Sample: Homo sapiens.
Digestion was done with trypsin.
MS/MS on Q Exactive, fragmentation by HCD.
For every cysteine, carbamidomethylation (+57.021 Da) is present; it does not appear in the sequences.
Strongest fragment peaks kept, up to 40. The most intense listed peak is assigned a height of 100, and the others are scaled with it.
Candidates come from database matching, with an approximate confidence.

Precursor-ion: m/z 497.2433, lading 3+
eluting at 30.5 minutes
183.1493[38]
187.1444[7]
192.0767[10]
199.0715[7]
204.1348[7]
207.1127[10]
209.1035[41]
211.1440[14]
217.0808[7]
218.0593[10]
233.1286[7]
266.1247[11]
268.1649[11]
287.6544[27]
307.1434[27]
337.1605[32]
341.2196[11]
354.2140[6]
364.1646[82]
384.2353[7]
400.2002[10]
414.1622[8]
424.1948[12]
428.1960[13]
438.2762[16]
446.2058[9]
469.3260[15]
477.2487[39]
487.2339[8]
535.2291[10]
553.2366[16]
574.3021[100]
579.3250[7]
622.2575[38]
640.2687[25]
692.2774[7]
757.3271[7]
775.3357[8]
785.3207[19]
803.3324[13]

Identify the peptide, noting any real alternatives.
AHQSESYLPIGCK
Est. probability: 99%

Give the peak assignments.
183.1493 int(LP-CO), 199.0715 int(SE-H2O), 209.1035 b2, 211.1440 int(LP), 217.0808 int(SE), 218.0593 int(GC), 266.1247 int(HQ), 268.1649 int(PIG), 287.6544 y5++, 307.1434 y2, 337.1605 b3, 364.1646 y3, 424.1948 b4, 428.1960 int(PIGC), 477.2487 y4, 535.2291 b5-H2O, 553.2366 b5, 574.3021 y5, 622.2575 b6-H2O, 640.2687 b6, 775.3357 a7, 785.3207 b7-H2O, 803.3324 b7

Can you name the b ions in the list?
b2, b3, b4, b5, b6 and b7.

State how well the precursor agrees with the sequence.
Using the theoretical m/z of 497.2416, one obtains an error of +3.3 ppm.

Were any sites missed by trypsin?
Zero.

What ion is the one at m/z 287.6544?
The ion y5++ gives the peak at m/z 287.6544; it corresponds to the last 5 residues (PIGCK), charge 2+.